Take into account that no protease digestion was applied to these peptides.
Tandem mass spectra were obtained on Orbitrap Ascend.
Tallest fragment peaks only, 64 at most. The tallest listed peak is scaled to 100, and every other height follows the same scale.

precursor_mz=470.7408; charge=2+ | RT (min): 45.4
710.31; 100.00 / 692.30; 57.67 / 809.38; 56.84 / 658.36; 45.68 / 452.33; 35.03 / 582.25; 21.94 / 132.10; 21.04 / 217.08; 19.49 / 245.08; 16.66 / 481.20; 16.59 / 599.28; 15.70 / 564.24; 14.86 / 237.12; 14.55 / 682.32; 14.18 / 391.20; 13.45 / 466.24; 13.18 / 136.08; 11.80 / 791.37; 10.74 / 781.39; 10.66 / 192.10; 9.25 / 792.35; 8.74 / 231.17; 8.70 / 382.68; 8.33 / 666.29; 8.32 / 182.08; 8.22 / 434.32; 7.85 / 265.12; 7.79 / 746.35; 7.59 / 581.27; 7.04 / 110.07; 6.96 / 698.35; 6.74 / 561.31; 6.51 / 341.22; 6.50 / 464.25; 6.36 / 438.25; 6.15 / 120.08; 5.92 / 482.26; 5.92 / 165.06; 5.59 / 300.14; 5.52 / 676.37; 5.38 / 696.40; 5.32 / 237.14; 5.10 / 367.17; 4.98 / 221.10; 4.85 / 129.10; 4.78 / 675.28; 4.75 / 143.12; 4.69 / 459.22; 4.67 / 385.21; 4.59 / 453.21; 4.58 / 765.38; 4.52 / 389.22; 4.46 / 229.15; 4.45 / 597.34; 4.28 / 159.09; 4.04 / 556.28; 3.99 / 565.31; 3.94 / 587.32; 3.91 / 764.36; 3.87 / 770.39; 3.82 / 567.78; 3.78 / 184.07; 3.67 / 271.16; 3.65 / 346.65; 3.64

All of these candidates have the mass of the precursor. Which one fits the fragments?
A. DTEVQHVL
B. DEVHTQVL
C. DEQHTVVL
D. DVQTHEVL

Answer B: DEVHTQVL. Tally of matched b and y ions: 5 for A, 9 for B, 6 for C and 5 for D.

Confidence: near certain, 99%
Peak labels: 110.07 [imm. H] | 132.10 [y1] | 217.08 [a2] | 231.17 [y2] | 237.14 [int(VH)] | 245.08 [b2] | 341.22 [y3-H2O] | 346.65 [b6-H2O++] | 367.17 [int(HTQ)] | 453.21 [a4] | 466.24 [int(VHTQ)] | 481.20 [b4] | 564.24 [b5-H2O] | 582.25 [b5] | 597.34 [y5] | 682.32 [a6] | 692.30 [b6-H2O] | 696.40 [y6] | 710.31 [b6] | 781.39 [a7] | 791.37 [b7-H2O] | 792.35 [b7-NH3] | 809.38 [b7]